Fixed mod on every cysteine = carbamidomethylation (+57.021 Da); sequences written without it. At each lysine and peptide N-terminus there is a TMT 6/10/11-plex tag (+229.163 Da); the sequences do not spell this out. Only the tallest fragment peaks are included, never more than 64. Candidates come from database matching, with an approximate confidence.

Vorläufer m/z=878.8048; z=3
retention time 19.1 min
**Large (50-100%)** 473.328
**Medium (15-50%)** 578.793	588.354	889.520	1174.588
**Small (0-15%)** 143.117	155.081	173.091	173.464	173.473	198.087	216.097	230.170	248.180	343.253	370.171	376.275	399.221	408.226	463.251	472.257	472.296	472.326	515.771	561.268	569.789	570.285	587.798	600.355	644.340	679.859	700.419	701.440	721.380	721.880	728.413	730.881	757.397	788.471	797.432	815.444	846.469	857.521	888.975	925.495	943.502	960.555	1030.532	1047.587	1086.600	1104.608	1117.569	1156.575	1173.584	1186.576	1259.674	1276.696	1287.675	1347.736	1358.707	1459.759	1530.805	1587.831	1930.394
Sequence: LEQQSQSSGIATAGSATSIDPK
Assignment confidence: 99%
Next best: none found
Formula: C105[13C]8H190N28[15N]2O41 | Calculated mass: 2633.3914 Da | Precursor error: +0.5 ppm | Intensity explained: 76% | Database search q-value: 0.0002 | Source protein: Pre-mRNA splicing factor prp1-like protein (CTHT_0051060, G0SDA3) | Protein positions: 230-251 | Organism: Chaetomium thermophilum | Observed mass: 2633.393 Da | Order not shown by the fragments: none
Peak identities: [(473.328, "y2"), (1174.588, "b9"), (889.520, "y6"), (588.354, "y3"), (943.502, "b6"), (1287.675, "b10"), (1030.532, "b7"), (1104.608, "y9"), (728.413, "b4"), (1358.707, "b11"), (701.440, "y4"), (230.170, "whole tag"), (788.471, "y5"), (1117.569, "b8"), (815.444, "b5"), (376.275, "y1"), (600.355, "b3"), (960.555, "y7"), (1259.674, "y11-NH3"), (1156.575, "b9-H2O"), (472.296, "b2"), (1047.587, "y8"), (173.091, "int AT"), (925.495, "b6-H2O"), (1086.600, "y9-H2O"), (1459.759, "b12"), (1276.696, "y11"), (1530.805, "b13"), (797.432, "b5-H2O"), (1347.736, "y12"), (198.087, "int QS-H2O"), (700.419, "a4"), (343.253, "b1"), (155.081, "int AT-H2O"), (216.097, "int QS")]

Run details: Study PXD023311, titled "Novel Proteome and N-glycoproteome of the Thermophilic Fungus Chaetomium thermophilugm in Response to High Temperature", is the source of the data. Sample organism: Thermochaetoides thermophila. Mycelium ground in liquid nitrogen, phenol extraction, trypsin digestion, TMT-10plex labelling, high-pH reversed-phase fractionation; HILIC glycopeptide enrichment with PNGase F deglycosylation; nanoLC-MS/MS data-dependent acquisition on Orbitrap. Sample conditions: strain: CGMCC 3.17990; material: mycelium; medium: CCM medium; time: 3 days growth; temperature: 30, 50 and 55 °C mixed in one TMT set; fraction: 15. Enzymatic digestion was performed using trypsin. For these measurements the instrument was Q Exactive Plus and fragmentation was done by HCD.